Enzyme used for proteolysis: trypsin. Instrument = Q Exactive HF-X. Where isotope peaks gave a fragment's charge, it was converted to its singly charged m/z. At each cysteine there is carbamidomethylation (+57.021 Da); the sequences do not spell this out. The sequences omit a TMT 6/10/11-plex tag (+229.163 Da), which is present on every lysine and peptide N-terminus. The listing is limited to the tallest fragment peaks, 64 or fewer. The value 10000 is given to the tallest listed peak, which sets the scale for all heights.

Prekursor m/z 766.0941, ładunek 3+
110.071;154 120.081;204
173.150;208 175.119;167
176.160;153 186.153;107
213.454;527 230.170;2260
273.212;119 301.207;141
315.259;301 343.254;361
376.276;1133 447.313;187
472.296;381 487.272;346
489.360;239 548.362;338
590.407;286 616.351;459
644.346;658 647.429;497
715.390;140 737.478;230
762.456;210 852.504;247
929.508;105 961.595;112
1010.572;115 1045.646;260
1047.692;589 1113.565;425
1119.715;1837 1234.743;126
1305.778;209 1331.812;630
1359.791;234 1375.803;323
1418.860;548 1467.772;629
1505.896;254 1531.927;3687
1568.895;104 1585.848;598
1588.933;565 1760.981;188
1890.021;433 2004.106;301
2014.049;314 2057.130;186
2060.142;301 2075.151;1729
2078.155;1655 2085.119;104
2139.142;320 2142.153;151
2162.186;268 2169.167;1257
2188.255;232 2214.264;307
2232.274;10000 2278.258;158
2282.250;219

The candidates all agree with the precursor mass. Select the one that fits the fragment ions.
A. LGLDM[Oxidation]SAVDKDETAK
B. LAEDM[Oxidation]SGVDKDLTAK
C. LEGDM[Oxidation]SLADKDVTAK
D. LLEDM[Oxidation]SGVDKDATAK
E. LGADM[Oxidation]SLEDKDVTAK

Best fit: C

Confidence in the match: almost certain, 99%
Peak labels: 376.276 is y1 | 447.313 is y2 | 548.362 is y3 | 647.429 is y4 | 762.456 is y5 | 1119.715 is y6 | 1234.743 is y7 | 1305.778 is y8 | 1418.860 is y9 | 1505.896 is y10 | 343.254 is b1 | 472.296 is b2 | 644.346 is b4 | 1588.933 is y11-CH4SO | 1760.981 is y13-CH4SO | 1890.021 is y14-CH4SO | 1113.565 is b9-CH4SO | 1585.848 is b11-CH4SO | 315.259 is a1 | 616.351 is a4 | 230.170 is cleaved tag